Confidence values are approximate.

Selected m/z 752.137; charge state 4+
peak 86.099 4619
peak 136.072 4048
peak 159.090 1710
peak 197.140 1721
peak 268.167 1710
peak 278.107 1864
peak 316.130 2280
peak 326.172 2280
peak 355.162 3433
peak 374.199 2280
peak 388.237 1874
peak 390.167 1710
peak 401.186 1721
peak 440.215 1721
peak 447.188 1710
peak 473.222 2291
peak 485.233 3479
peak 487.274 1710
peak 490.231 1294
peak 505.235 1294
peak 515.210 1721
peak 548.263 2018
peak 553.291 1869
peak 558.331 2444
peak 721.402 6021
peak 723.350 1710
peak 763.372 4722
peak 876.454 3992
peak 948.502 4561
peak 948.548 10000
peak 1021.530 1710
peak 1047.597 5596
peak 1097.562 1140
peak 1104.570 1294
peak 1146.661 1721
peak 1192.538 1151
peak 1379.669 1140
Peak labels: y5 (558.331), y6 +Y (721.402), y10 (1047.597), y11 +V (1146.661), b3 +LM[Oxidation]E (390.167), b6 +PIY (763.372), b7 +L (876.454), b9 +VE (1104.570), b3-64 (326.172), int. PEQ (355.162)
Best candidate: LM[Oxidation]EPIYLVEIQC[Carbamidomethyl]PEQVVGGIYGVLNR (90%)
PTMs: oxidation on M2 and carbamidomethylation on C12; Elemental formula: C135H217N33O40S2; Bonds covered: 8 of 25; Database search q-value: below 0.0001; Protein: Elongation factor 2 (EEF2, P13639); Protein's organism: Homo sapiens; Observed mass: 3004.519 Da

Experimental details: Sampled organism(s): Homo sapiens. The sample: material: induced pluripotent stem cells; strain: 32R1-P32. Cleaved with trypsin. Data were collected on TripleTOF 5600.